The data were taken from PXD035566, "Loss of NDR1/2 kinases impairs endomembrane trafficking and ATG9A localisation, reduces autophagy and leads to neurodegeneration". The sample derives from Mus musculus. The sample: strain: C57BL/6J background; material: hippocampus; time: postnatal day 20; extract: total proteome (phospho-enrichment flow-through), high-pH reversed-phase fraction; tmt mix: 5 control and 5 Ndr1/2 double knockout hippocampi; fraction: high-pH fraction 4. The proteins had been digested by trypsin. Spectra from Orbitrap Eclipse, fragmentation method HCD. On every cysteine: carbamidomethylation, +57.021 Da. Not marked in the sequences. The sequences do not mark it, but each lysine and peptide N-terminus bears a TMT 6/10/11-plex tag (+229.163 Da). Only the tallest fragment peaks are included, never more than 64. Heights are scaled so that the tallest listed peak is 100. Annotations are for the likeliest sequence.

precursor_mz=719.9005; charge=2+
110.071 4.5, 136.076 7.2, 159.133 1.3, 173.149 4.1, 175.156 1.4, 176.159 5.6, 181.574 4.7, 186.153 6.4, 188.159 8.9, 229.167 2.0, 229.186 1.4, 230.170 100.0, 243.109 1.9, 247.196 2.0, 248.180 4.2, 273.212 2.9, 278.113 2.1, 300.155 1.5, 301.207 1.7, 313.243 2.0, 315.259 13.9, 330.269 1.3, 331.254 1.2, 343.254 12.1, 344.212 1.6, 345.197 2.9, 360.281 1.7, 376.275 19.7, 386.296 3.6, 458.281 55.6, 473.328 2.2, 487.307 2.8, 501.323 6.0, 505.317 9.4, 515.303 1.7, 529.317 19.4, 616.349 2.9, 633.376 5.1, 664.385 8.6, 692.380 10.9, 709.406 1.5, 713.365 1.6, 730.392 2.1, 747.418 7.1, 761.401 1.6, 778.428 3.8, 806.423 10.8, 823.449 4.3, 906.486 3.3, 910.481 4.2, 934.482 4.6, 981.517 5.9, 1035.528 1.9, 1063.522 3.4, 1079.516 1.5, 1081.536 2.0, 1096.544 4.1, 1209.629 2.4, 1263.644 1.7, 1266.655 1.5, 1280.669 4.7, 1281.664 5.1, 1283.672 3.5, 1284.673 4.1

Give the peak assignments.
{"imm Y": 136.076, "intact tag": 230.170, "internal NQ": 243.109, "internal YN": 278.113, "a1": 315.259, "b1": 343.254, "y1": 376.275, "b2": 458.281, "y2-H2O": 487.307, "a3": 501.323, "y2": 505.317, "b3": 529.317, "y3-NH3": 616.349, "y3": 633.376, "a4": 664.385, "b4": 692.380, "y4-NH3": 730.392, "y4": 747.418, "a5": 778.428, "b5": 806.423, "a6": 906.486, "y5": 910.481, "b6": 934.482, "y6": 981.517, "a7": 1035.528, "b7": 1063.522, "y7-NH3": 1079.516, "y7": 1096.544}

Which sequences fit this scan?
LDAYNQEK - very strong, 99%

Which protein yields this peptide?
Farnesyl pyrophosphate synthase (Fdps, Q920E5), residues 7 to 14.